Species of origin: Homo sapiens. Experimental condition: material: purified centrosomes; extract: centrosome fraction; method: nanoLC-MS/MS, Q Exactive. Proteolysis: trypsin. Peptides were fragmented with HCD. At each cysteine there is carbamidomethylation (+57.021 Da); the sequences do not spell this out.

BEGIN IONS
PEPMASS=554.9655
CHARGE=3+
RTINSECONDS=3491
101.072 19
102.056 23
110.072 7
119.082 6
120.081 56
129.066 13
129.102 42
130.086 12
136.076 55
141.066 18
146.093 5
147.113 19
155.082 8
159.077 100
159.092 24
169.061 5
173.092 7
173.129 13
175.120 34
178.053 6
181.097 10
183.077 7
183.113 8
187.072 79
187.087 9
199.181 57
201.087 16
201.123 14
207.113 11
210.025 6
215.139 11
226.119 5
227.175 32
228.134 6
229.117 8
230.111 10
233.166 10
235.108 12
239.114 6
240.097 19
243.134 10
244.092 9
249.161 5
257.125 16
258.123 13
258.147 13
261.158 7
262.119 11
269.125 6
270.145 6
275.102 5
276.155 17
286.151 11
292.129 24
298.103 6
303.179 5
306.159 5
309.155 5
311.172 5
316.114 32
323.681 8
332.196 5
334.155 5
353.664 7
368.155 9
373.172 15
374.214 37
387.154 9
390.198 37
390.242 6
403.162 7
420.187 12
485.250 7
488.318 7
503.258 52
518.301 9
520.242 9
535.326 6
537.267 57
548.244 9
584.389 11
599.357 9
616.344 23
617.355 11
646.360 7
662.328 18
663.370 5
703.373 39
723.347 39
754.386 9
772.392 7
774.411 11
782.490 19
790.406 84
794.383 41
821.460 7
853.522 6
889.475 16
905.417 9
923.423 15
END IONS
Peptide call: LIYQQQVSSLEAQR (prob. 0.99)
PTMs: none
Elemental formula: C72H119N21O24
Monoisotopic mass: 1661.8737 Da
Error: +0.6 ppm
Protein match: Centrosomal protein of 63 kDa (CEP63, Q96MT8)
Position in protein: 161-174
Assigned peaks: 101.07 is immonium Q, 102.06 is immonium E, 136.08 is immonium Y, 175.12 is y1, 199.18 is a2, 227.18 is b2, 286.15 is y2-NH3, 303.18 is y2, 374.21 is y3, 390.24 is b3, 420.19 is int YQQ, 485.25 is y4-H2O, 503.26 is y4, 518.30 is b4, 548.24 is int YQQQ, 616.34 is y5, 646.36 is b5, 703.37 is y6, 772.39 is y7-H2O, 774.41 is b6, 790.41 is y7, 889.48 is y8